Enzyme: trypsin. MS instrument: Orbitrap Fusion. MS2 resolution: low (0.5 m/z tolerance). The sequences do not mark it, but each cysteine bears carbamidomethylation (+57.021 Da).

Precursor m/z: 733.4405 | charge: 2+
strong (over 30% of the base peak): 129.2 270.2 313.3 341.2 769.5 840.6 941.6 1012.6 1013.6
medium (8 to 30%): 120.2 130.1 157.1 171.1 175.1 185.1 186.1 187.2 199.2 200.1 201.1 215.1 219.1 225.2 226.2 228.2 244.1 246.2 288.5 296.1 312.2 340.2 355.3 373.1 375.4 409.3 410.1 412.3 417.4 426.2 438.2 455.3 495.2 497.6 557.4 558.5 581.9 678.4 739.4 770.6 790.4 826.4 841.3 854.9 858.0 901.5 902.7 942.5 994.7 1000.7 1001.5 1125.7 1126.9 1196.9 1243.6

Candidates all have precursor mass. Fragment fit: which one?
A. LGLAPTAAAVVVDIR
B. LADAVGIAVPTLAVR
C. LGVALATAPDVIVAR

C, i.e. LGVALATAPDVIVAR. The b and y ions that match come to 4 for A, 3 for B and 12 for C.

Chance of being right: 0.99
Peak annotations:
157.1  y1-18
171.1  b2
175.1  y1
228.2  y2-18
246.2  y2
270.2  b3
313.3  a4
341.2  b4
426.2  a5
557.4  y5
769.5  y7
770.6  y7 isotope
840.6  y8
941.6  y9
942.5  y9 isotope
1012.6  y10
1013.6  y10 isotope
1125.7  y11
1126.9  y11 isotope